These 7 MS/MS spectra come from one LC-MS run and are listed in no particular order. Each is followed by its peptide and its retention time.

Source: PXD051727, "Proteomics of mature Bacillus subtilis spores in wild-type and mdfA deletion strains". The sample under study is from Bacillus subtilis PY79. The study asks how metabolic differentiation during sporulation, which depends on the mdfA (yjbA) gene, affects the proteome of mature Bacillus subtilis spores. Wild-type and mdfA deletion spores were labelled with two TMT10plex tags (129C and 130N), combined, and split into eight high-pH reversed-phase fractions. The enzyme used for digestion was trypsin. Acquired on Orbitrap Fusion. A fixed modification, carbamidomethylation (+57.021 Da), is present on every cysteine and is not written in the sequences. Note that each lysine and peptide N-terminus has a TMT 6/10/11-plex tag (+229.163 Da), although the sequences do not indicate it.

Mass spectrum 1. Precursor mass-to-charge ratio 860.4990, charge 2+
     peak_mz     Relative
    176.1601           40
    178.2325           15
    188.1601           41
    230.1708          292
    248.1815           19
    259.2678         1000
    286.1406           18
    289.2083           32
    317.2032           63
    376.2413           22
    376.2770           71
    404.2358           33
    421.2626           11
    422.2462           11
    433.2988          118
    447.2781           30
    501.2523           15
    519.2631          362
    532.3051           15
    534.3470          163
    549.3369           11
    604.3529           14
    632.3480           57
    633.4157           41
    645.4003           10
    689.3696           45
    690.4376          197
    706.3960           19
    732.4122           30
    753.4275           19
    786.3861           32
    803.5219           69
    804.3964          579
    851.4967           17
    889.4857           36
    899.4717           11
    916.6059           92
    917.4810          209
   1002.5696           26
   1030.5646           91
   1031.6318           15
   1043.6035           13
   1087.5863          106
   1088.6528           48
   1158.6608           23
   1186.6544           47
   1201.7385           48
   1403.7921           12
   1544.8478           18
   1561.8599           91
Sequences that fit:
* SSDLGDLIGVTGK [99%]
Peak assignments: 230.17 [tag ion] | 286.14 [int(DLG)] | 289.21 [a1] | 317.20 [b1] | 376.24 [a2] | 376.28 [y1] | 404.24 [b2] | 433.30 [y2] | 501.25 [b3-H2O] | 519.26 [b3] | 534.35 [y3] | 604.35 [a4] | 632.35 [b4] | 633.42 [y4] | 689.37 [b5] | 690.44 [y5] | 786.39 [b6-H2O] | 803.52 [y6] | 804.40 [b6] | 851.50 [prec-H2O++] | 889.49 [a7] | 899.47 [b7-H2O] | 916.61 [y7] | 917.48 [b7] | 1002.57 [a8] | 1030.56 [b8] | 1031.63 [y8] | 1087.59 [b9] | 1088.65 [y9] | 1158.66 [a10] | 1186.65 [b10] | 1201.74 [y10] | 1403.79 [y12]
Eluted at 72.4 min

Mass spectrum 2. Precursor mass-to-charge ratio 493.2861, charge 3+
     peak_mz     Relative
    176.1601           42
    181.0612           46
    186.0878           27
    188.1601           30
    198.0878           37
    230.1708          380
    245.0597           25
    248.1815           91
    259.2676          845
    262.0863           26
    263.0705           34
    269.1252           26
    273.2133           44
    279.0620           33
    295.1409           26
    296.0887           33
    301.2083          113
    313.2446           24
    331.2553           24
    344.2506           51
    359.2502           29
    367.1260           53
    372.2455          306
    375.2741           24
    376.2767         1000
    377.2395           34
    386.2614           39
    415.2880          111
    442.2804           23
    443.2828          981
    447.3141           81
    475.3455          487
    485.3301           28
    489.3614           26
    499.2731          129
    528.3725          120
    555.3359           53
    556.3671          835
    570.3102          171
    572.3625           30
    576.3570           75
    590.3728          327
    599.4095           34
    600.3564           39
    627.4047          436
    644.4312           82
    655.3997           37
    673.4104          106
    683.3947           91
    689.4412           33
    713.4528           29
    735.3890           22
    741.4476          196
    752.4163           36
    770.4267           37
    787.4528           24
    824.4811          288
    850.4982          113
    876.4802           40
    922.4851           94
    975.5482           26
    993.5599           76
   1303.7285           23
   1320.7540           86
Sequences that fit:
* AAALANM(ox)DVK [99%]
Peak assignments: 186.09 [int(AN)] | 230.17 [tag ion] | 262.09 [int(NM(ox))] | 263.07 [int(M(ox)D)] | 273.21 [a1] | 301.21 [b1] | 344.25 [a2] | 359.25 [y1-NH3] | 372.25 [b2] | 376.28 [y1] | 415.29 [a3] | 443.28 [b3] | 475.35 [y2] | 528.37 [a4] | 556.37 [b4] | 572.36 [y3-H2O] | 590.37 [y3] | 599.41 [a5] | 627.40 [b5] | 673.41 [y4-CH4SO] | 713.45 [a6] | 741.45 [b6] | 787.45 [y5-CH4SO] | 824.48 [b7-CH4SO] | 922.49 [y6]
Eluted at 37.9 min

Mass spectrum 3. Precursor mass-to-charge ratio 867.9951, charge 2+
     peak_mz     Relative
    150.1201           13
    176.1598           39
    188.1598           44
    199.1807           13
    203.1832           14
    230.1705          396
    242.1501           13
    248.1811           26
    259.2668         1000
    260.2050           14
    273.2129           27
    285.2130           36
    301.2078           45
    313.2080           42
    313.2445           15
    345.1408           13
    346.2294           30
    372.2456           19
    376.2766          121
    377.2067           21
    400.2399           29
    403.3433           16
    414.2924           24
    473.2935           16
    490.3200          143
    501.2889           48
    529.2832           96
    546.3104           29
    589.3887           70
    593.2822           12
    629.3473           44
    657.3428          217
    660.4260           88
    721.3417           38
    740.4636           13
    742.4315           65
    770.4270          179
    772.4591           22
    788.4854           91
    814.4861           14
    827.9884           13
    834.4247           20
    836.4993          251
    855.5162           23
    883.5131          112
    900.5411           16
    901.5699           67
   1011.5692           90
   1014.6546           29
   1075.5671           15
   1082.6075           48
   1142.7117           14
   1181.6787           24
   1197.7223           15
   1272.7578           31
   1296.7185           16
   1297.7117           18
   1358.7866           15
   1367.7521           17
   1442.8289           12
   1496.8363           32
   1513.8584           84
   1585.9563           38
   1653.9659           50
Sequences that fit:
* M(ox)SEQLIQAVNK [99%]
Peak assignments: 230.17 [tag ion] | 376.28 [y1] | 377.21 [b1] | 400.24 [b2-CH4SO] | 473.29 [y2-NH3] | 490.32 [y2] | 529.28 [b3-CH4SO] | 589.39 [y3] | 593.28 [b3] | 657.34 [b4-CH4SO] | 660.43 [y4] | 721.34 [b4] | 770.43 [b5-CH4SO] | 788.49 [y5] | 834.42 [b5] | 883.51 [b6-CH4SO] | 901.57 [y6] | 1011.57 [b7-CH4SO] | 1014.65 [y7] | 1075.57 [b7] | 1082.61 [b8-CH4SO] | 1142.71 [y8] | 1181.68 [b9-CH4SO] | 1358.79 [y10]
Eluted at 49.9 min

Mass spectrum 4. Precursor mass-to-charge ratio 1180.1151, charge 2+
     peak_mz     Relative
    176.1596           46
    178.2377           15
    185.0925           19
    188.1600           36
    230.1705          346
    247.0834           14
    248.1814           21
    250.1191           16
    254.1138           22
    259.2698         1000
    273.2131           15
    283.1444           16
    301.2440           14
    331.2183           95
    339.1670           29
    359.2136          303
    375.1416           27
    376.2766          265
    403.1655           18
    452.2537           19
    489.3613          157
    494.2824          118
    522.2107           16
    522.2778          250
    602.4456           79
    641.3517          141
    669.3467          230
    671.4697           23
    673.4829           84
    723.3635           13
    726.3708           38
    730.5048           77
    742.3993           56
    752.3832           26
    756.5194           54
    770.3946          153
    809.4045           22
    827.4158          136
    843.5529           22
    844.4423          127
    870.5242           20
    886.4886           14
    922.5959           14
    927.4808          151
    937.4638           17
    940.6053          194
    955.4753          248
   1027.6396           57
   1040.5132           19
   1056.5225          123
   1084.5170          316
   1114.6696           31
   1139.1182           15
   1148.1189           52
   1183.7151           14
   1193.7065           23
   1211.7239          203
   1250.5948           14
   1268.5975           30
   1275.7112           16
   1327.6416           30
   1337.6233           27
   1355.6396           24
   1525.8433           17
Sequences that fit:
* EYFTGQEPSSPSM(ox)ALLK [99%]
Peak assignments: 185.09 [int(PS)] | 230.17 [tag ion] | 331.22 [a1] | 359.21 [b1] | 376.28 [y1] | 403.17 [int(PSM(ox)A)] | 489.36 [y2] | 494.28 [a2] | 522.28 [b2] | 602.45 [y3] | 641.35 [a3] | 669.35 [b3] | 673.48 [y4] | 742.40 [a4] | 752.38 [b4-H2O] | 756.52 [y5-CH4SO] | 770.39 [b4] | 809.40 [b5-H2O] | 827.42 [b5] | 843.55 [y6-CH4SO] | 927.48 [a6] | 937.46 [b6-H2O] | 940.61 [y7-CH4SO] | 955.48 [b6] | 1027.64 [y8-CH4SO] | 1056.52 [a7] | 1084.52 [b7] | 1114.67 [y9-CH4SO] | 1148.12 [prec-CH4SO++] | 1211.72 [y10-CH4SO] | 1250.59 [b9-H2O] | 1268.60 [b9] | 1275.71 [y10] | 1327.64 [a10] | 1337.62 [b10-H2O] | 1355.64 [b10] | 1525.84 [y13-CH4SO]
Eluted at 66.3 min

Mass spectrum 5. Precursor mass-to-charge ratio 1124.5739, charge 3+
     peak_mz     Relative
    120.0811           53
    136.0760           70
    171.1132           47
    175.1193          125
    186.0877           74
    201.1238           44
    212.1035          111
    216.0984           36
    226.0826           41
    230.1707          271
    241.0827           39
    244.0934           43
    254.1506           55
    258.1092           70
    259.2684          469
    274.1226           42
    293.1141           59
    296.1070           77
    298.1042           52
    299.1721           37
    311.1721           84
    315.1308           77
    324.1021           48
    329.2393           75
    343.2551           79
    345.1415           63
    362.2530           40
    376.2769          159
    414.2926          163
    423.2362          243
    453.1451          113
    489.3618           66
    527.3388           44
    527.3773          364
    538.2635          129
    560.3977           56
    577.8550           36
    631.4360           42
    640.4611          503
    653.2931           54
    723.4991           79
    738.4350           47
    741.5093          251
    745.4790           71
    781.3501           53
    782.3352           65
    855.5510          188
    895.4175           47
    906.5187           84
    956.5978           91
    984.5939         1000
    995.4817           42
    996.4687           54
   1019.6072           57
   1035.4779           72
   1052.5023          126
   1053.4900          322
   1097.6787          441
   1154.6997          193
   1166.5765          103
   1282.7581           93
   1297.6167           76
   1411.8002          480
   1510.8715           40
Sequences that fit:
* LALITNELGQEVLCYEMLGTIENDTFR [99%]
Peak assignments: 120.08 [immonium F] | 136.08 [immonium Y] | 171.11 [int(LG)] | 175.12 [y1] | 186.09 [int(GQ)] | 216.10 [int(TN)] | 226.08 [int(NE-H2O)] | 230.17 [tag ion] | 244.09 [int(NE)] | 258.11 [int(QE)] | 274.12 [int(LC)] | 293.11 [int(YE)] | 296.11 [int(CY-CO)] | 299.17 [int(LGQ)] | 315.13 [int(GQE)] | 324.10 [int(CY)] | 343.26 [b1] | 345.14 [int(TNE)] | 414.29 [b2] | 423.24 [y3] | 453.15 [int(CYE)] | 527.38 [b3] | 538.26 [y4] | 640.46 [b4] | 723.50 [b5-H2O] | 741.51 [b5] | 781.35 [y6] | 855.55 [b6] | 956.60 [a7] | 984.59 [b7] | 995.48 [y8] | 1035.48 [y9-NH3] | 1052.50 [y9] | 1097.68 [b8] | 1154.70 [b9] | 1282.76 [b10] | 1411.80 [b11] | 1510.87 [b12]
Eluted at 113.3 min

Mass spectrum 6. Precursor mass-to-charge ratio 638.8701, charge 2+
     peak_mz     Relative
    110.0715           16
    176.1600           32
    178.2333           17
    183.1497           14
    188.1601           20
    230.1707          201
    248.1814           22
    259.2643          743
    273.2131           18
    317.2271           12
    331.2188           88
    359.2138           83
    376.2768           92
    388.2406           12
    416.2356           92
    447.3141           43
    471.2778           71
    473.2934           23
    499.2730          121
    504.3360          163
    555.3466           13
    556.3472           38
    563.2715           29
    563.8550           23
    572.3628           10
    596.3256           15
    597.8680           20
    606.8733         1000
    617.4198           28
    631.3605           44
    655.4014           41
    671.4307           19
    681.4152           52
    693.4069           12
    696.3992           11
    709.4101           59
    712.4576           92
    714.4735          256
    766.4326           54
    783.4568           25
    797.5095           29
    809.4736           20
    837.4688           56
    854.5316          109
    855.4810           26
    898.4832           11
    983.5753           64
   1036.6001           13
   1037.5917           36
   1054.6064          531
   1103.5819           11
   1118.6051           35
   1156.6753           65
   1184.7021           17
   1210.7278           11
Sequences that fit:
* EGM(ox)PIGAK [99%]
Peak assignments: 230.17 [tag ion] | 331.22 [a1] | 359.21 [b1] | 376.28 [y1] | 388.24 [a2] | 416.24 [b2] | 447.31 [y2] | 499.27 [b3-CH4SO] | 504.34 [y3] | 563.27 [b3] | 596.33 [b4-CH4SO] | 606.87 [prec-CH4SO++] | 617.42 [y4] | 709.41 [b5-CH4SO] | 714.47 [y5] | 766.43 [b6-CH4SO] | 797.51 [y6-CH4SO] | 837.47 [b7-CH4SO] | 854.53 [y7-CH4SO]
Eluted at 28.4 min

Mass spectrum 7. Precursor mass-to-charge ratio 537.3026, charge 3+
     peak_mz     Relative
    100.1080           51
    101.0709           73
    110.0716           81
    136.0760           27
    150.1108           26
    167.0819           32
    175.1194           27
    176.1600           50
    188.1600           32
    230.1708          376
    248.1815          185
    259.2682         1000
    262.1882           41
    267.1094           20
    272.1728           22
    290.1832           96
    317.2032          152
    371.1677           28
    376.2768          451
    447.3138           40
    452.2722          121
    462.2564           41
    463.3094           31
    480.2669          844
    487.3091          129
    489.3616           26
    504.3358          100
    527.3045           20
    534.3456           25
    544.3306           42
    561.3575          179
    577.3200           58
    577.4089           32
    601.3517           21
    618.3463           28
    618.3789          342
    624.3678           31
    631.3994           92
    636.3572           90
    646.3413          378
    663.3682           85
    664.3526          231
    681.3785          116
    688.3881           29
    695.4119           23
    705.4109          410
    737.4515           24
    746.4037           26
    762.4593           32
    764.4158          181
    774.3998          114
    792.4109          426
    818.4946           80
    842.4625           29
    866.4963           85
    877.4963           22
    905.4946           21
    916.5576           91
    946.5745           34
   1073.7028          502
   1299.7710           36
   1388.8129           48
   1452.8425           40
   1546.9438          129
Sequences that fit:
* SYPSQLSGGQK [99%]
Peak assignments: 101.07 [immonium Q] | 136.08 [immonium Y] | 230.17 [tag ion] | 317.20 [b1] | 376.28 [y1] | 452.27 [a2] | 462.26 [b2-H2O] | 480.27 [b2] | 487.31 [y2-NH3] | 504.34 [y2] | 544.33 [y3-NH3] | 561.36 [y3] | 577.32 [b3] | 601.35 [y4-NH3] | 618.38 [y4] | 636.36 [a4] | 646.34 [b4-H2O] | 664.35 [b4] | 688.39 [y5-NH3] | 705.41 [y5] | 764.42 [a5] | 774.40 [b5-H2O] | 792.41 [b5] | 818.49 [y6] | 877.50 [a6] | 905.49 [b6]
Eluted at 35.6 min